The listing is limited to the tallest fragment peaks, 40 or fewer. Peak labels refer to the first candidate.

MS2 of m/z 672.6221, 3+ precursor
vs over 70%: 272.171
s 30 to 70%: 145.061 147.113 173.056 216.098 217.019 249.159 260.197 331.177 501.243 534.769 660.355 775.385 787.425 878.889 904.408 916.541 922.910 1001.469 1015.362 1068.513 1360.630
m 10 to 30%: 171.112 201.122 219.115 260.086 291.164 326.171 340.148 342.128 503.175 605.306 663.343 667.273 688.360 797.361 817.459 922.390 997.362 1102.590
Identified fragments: y1 +K 147.113 | y2 +L 260.197 | y6 660.355 | y7 +D 775.385 | y9 +PE 1001.469 | y9++ 501.243 | y12 +PDF 1360.630 | y16++ 878.889 | y17++ +S 922.390 | b2 +DG 173.056 | b3 +S 260.086 | b10 1015.362 | b10-H2O 997.362 | a2 145.061 | internal-PED 342.128
Best candidate: DGSGDSHPDFPEDADVDLK
Chance of being right: 0.90
Monoisotopic mass: 2014.8392 Da | Precursor mass error: +2.6 ppm | Matched intensity: 44% | Protein: Peptidyl-prolyl cis-trans isomerase D (PPID, P26882) | Taxon: Bos taurus | Stretches of unproven order: D1-G2, G4-H7, P8-F10, P11-E12, A14-D17

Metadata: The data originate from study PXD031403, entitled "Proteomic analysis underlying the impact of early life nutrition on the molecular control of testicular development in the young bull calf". In terms of species, the sample is from Bos taurus. The sample: material: testes parenchyma. Proteins were cut into peptides with trypsin. The peptide ions were fragmented by HCD; the mass spectrometer was Q Exactive.